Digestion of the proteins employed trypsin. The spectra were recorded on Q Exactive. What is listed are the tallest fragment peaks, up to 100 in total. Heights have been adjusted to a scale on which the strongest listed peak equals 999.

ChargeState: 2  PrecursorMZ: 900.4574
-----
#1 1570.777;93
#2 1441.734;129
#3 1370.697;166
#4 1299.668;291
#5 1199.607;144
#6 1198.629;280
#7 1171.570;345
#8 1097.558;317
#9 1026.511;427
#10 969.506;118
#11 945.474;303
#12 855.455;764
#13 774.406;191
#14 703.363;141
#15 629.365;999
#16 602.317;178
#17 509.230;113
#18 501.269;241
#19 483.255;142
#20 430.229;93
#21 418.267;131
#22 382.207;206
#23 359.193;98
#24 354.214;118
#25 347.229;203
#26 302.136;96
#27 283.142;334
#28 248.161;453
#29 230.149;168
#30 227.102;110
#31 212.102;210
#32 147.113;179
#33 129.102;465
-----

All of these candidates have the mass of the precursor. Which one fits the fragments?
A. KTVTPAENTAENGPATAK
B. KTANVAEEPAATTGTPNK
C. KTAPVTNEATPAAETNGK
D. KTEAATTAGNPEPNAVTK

Best fit: D

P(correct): 0.99
Identified fragments: 129.102 = y1-H2O; 147.113 = y1; 212.102 = int NP; 227.102 = int PE; 230.149 = b2; 248.161 = y2; 283.142 = int PNA; 302.136 = int TEA; 347.229 = y3; 359.193 = b3; 382.207 = int PNAV; 418.267 = y4; 430.229 = b4; 483.255 = b5-H2O; 501.269 = b5; 602.317 = b6; 629.365 = y6; 703.363 = b7; 774.406 = b8; 855.455 = y8; 945.474 = b10; 969.506 = y9; 1026.511 = y10; 1097.558 = y11; 1171.570 = b12; 1198.629 = y12; 1299.668 = y13; 1370.697 = y14; 1441.734 = y15; 1570.777 = y16